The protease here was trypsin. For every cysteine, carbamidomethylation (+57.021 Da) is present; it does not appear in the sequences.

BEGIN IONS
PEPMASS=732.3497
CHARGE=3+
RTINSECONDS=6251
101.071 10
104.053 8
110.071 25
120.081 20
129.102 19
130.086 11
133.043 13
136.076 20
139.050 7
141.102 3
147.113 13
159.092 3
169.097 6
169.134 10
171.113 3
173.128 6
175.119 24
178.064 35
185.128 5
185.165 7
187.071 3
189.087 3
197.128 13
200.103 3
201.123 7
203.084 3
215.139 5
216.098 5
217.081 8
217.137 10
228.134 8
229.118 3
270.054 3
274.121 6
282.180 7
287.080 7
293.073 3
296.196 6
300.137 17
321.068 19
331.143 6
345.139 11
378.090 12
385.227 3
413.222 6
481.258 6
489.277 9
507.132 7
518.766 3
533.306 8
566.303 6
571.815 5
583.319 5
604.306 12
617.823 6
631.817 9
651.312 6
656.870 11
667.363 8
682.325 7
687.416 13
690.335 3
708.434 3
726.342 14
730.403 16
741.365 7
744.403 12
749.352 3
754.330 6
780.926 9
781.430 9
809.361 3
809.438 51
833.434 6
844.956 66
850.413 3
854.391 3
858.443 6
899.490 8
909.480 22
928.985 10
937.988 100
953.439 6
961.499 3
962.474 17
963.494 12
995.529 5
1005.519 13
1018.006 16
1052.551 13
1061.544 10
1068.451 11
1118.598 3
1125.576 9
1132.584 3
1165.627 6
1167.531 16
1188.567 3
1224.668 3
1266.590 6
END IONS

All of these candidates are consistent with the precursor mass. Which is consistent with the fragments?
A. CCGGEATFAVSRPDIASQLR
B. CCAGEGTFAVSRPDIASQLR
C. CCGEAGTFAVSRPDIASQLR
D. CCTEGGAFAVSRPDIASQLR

C; CCGEAGTFAVSRPDIASQLR.

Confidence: almost certain, 99%
Fragment assignments: y1 (175.119) | y6 (687.416) | y8 (899.490) | y10++ (571.815) | y12++ (656.870) | y13++ (730.403) | y14++ (780.926) | y15++ (809.438) | y16++ (844.956) | y17++ (909.480) | y18++ (937.988) | y19++ (1018.006) | b2 (321.068) | b3 (378.090) | b4 (507.132) | y11-NH3 (1224.668) | y18-H2O++ (928.985) | a1 (133.043) | a2 (293.073) | parent-H2O+++ (726.342) | internal-AV (171.113) | internal-IA (185.128) | internal-GE (187.071) | internal-DI-CO (201.123) | internal-SQ (216.098) | internal-DI (229.118) | imm. Q (101.071) | imm. F (120.081) | y14++ isotope (781.430)